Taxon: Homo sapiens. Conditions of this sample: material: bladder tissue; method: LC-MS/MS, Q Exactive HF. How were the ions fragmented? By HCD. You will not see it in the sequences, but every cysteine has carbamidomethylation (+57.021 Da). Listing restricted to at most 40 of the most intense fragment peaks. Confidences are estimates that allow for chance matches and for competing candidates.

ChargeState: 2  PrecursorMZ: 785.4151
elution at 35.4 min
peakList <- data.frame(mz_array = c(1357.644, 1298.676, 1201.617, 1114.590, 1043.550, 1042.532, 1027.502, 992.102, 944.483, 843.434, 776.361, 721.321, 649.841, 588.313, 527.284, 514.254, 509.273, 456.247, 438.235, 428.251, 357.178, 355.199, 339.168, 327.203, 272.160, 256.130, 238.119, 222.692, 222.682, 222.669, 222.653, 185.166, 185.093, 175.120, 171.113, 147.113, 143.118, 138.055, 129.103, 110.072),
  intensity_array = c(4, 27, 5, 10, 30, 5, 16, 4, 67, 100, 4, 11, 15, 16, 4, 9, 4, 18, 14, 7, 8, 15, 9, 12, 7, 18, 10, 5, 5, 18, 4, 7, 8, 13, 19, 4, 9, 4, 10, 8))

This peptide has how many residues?
It has 17 residues.

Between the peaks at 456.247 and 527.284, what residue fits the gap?
The difference is 71.037, which corresponds to alanine (A), residue mass 71.037.

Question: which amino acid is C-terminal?
R, that is, arginine.

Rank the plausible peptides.
AVTPSAVTPSAPSASAR
Probability: 99%

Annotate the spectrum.
175.12 [y1], 588.31 [y6], 843.43 [y9], 944.48 [y10], 1043.55 [y11], 1114.59 [y12], 1201.62 [y13], 1298.68 [y14], 649.84 [y14^2], 171.11 [b2], 272.16 [b3], 456.25 [b5], 527.28 [b6], 438.24 [b5-H2O], 509.27 [b6-H2O], 143.12 [a2], 428.25 [a5], 185.09 [PS internal], 238.12 [PSA-H2O internal], 256.13 [PSA internal], 355.20 [PSAV internal], 357.18 [TPSA internal]

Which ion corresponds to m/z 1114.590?
You are looking at y12 at m/z 1114.590, which corresponds to the last 12 residues (AVTPSAPSASAR), charge 1+.

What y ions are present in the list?
y1, y6, y9, y10, y11, y12, y13 and y14.

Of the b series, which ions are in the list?
b2, b3, b5 and b6.

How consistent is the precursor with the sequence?
theoretical_mz=785.4152; error=-0.1 ppm.